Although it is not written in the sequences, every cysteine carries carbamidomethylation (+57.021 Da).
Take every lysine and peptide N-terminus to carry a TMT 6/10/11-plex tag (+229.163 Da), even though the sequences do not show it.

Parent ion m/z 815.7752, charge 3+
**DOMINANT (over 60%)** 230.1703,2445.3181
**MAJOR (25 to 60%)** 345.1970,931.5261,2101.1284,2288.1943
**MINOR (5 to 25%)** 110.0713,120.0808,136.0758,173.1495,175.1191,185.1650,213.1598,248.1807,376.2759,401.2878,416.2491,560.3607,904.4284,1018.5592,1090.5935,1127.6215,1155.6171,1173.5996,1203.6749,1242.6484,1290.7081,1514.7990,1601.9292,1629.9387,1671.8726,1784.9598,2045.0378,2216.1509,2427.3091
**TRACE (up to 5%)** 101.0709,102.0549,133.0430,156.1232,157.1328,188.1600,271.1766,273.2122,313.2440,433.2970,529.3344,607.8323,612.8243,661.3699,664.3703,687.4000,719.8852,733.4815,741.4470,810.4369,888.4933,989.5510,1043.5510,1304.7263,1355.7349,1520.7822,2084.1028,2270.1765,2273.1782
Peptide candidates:
  N(+0.98)NKDSHSLTTNIMEILR 98%
Precursor mass error: -2.5 ppm | Matched intensity: 65% | Species: Homo sapiens | Neutral mass: 2444.304 Da | Order not shown by the fragments: N2-D4, M13-E14
Ions assigned:
102.0549 → immonium E
110.0713 → immonium H
175.1191 → y1
230.1703 → tag ion
271.1766 → y2-NH3
345.1970 → b1
401.2878 → y3
612.8243 → b7-H2O++
661.3699 → y5
719.8852 → b9-H2O++
888.4933 → y7
931.5261 → b4
989.5510 → y8
1018.5592 → b5
1090.5935 → y9
1127.6215 → a6
1155.6171 → b6
1203.6749 → y10
1242.6484 → b7
1290.7081 → y11
1355.7349 → b8
1514.7990 → y13
1671.8726 → b11
1784.9598 → b12
2045.0378 → b14
2084.1028 → y16-NH3
2101.1284 → y16
2445.3181 → parent

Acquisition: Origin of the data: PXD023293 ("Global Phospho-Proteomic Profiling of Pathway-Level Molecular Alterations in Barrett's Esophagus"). The sample was sourced from Homo sapiens. The protein sample was treated with trypsin for digestion. Instrument used: Q Exactive HF-X. Peaks come from MaxQuant's processed lists, in which most multiply charged fragments are given as 1+.